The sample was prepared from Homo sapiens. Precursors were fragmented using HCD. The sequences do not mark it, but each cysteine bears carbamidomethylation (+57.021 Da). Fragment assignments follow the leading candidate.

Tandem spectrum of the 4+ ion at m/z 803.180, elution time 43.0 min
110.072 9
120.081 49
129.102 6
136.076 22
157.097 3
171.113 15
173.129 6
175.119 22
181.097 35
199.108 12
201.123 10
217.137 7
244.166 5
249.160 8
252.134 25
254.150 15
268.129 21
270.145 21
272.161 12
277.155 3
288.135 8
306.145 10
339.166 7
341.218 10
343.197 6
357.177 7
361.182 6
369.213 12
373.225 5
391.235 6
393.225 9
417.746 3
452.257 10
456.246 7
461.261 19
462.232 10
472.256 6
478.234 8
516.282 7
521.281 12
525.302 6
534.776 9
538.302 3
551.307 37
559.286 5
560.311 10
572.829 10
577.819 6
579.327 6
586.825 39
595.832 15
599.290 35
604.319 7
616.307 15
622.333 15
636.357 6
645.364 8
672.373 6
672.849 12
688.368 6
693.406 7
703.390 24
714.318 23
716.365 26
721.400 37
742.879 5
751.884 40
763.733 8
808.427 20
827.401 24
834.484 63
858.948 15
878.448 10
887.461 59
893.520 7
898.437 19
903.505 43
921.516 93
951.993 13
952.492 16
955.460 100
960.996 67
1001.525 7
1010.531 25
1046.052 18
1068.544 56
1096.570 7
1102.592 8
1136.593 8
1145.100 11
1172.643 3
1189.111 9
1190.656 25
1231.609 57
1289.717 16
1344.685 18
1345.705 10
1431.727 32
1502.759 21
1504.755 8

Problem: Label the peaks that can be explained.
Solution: 175.119 = y1 +R, 361.182 = y3 +AD, 181.097 = y3(2+), 462.232 = y4 +T, 599.290 = y5 +H, 714.318 = y6 +D, 827.401 = y7 +L, 898.437 = y8 +A, 955.460 = y9 +G, 478.234 = y9(2+), 1068.544 = y10 +L, 534.776 = y10(2+), 1231.609 = y11 +Y, 616.307 = y11(2+), 1344.685 = y12 +L, 672.849 = y12(2+), 1431.727 = y13 +S, 716.365 = y13(2+), 1502.759 = y14 +A, 751.884 = y14(2+), 808.427 = y15(2+) +L, 858.948 = y16(2+) +T, 887.461 = y17(2+) +G, 960.996 = y18(2+) +F, 1010.531 = y19(2+) +V, 1046.052 = y20(2+) +A, 1096.570 = y21(2+) +T, 1145.100 = y22(2+) +P, 763.733 = y22(3+), 157.097 = b2 +GV, 393.225 = b4 +VH, 521.281 = b6 +GA, 622.333 = b7 +T, 721.400 = b8 +V, 834.484 = b9 +L, 417.746 = b9(2+), 921.516 = b10 +S, 461.261 = b10(2+), 560.311 = b12(2+) +PT, 1190.656 = b13 +A, 595.832 = b13(2+), 1289.717 = b14 +V, 645.364 = b14(2+), 742.879 = y14-18(2+), 878.448 = y17-18(2+), 951.993 = y18-18(2+), 1001.525 = y19-18(2+), 1136.593 = y22-17(2+), 604.319 = b7-18, 703.390 = b8-18, 903.505 = b10-18, 452.257 = b10-18(2+), 551.307 = b12-18(2+), 1172.643 = b13-18, 586.825 = b13-18(2+), 636.357 = b14-18(2+), 129.102 = a2, 693.406 = a8, 893.520 = a10, 171.113 = internal AV, 173.129 = internal TV-28, 199.108 = internal PT, 201.123 = internal TV, 249.160 = internal LY-28, 252.134 = internal PTA-18, 254.150 = internal ATV-18, 270.145 = internal PTA, 272.161 = internal ATV, 277.155 = internal LY, 288.135 = internal FGT-18, 306.145 = internal FGT, 343.197 = internal GTLA, 357.177 = internal SPTA, 369.213 = internal PTAV, 516.282 = internal PTAVF, 110.072 = imm(H), 120.081 = imm(F), 136.076 = imm(Y), 952.492 = y18-18(2+) M+1

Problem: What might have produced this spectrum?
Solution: GVVHGATVLSPTAVFGTLASLYLGALDHTADR
Posterior probability: 99%

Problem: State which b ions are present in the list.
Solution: b2, b4, b6, b7, b8, b9, b10, b12, b13 and b14.